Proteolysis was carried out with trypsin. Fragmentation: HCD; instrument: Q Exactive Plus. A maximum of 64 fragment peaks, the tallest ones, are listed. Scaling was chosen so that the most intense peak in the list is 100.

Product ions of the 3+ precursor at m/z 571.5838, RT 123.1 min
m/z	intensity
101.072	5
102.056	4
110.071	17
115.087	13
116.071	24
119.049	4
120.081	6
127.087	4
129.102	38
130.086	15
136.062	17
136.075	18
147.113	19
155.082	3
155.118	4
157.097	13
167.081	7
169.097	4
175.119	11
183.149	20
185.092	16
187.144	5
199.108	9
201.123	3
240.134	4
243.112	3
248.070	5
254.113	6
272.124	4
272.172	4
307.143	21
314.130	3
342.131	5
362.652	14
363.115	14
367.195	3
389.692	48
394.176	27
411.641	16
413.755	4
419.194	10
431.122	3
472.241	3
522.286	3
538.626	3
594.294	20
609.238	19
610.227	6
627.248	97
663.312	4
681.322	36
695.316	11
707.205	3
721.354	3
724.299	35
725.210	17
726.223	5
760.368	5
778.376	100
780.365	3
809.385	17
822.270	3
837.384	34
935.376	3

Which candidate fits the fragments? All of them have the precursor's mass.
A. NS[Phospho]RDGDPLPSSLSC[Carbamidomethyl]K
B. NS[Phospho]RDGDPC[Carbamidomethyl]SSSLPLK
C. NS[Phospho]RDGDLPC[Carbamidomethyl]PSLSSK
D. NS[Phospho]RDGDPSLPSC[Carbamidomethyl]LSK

Option A. The b and y ion matches total 10 for A, 4 for B, 5 for C and 5 for D.

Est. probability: 99%
Peak assignments: 778.376 y7, 627.248 b6-H3PO4, 389.692 y7(2+), 129.102 y1-H2O, 681.322 y6, 724.299 b7-H3PO4, 837.384 b8-H3PO4, 394.176 y3, 307.143 y2, 594.294 y5, 147.113 y1, 185.092 PS internal, 411.641 b7(2+), 130.086 y1-NH3, 363.115 b6(2+), 362.652 b7-H3PO4(2+), 157.097 PS-CO internal, 419.194 b8-H3PO4(2+), 167.081 PS-H2O internal, 254.113 PSS-H2O internal, 248.070 SC[Carbamidomethyl] internal, 760.368 y7-H2O, 272.124 PSS internal, 663.312 y6-H2O, 472.241 PSSLS internal, 201.123 SL internal, 314.130 b6-H3PO4(2+), 707.205 b6-H2O, 822.270 b7